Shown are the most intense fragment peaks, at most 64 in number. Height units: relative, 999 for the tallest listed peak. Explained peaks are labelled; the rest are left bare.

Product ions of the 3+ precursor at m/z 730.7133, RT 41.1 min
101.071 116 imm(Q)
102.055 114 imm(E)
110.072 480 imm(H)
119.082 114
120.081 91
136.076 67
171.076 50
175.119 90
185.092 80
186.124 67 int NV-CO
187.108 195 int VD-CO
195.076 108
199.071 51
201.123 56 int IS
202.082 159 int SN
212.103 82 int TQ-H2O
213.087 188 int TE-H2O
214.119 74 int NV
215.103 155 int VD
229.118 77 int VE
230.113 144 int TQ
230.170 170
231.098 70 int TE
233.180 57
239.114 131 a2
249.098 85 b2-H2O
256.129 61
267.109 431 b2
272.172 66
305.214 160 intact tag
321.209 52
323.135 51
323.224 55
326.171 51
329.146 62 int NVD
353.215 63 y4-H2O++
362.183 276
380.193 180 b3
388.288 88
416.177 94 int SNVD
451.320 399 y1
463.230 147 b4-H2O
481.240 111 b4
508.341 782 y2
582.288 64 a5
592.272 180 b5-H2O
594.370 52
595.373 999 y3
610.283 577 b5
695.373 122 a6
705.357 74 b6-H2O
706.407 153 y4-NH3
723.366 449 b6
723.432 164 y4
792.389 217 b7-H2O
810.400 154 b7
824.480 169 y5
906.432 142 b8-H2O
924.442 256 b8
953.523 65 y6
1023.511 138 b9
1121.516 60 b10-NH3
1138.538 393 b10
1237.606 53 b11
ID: HELTEISNVDVETQSGK[TMTpro]
Probability correct: 0.99
Mods: a TMTpro tag on K17
Calculated monoisotopic mass: 2189.1136 Da
Precursor mass error: +2.0 ppm
Share of listed intensity explained: 85%
Residues the ladder does not order: H1-E2

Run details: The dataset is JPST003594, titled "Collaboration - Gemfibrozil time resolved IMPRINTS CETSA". Organism of origin: Homo sapiens. PC3 cells treated with gemfibrozil or DMSO, heat-challenged at several temperatures, soluble proteins digested, TMT16 labelled and pooled per temperature, fractionated offline, analysed on a Q Exactive. Sample conditions: strain: PC3; fraction: 18. Digestion protease: trypsin. Data were collected with HCD fragmentation on Q Exactive.